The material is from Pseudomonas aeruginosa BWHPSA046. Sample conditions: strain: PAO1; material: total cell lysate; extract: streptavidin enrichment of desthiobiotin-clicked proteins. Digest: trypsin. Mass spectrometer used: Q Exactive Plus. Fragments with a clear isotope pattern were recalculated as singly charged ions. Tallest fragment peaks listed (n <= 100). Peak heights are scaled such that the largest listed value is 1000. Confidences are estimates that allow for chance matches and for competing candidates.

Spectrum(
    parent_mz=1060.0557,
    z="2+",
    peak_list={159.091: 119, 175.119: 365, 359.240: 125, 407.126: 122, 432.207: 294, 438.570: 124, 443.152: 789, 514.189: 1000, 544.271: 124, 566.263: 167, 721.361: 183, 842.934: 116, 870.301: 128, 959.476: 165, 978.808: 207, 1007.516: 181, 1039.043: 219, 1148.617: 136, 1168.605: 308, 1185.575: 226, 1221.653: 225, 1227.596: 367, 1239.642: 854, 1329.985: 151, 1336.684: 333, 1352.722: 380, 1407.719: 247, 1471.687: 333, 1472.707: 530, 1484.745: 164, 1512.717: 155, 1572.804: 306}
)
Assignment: LGFDLGYIASALNAHTDIAR via the M+1 peak (90%)
Modifications: none | Matched intensity: 28% | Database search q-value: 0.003 | Protein: NAD-specific glutamate dehydrogenase (gdhB, Q9HZE0) | Position in protein: 680-699 | Stretches of unproven order: L1-L5, G6-Y7, S10-L12, N13-D17, I18-A19
What each peak is:
175.119 y(1)
359.240 y(3)
1168.605 y(11)
1221.653 b(12)
1239.642 y(12)
1352.722 y(13)
1572.804 y(15)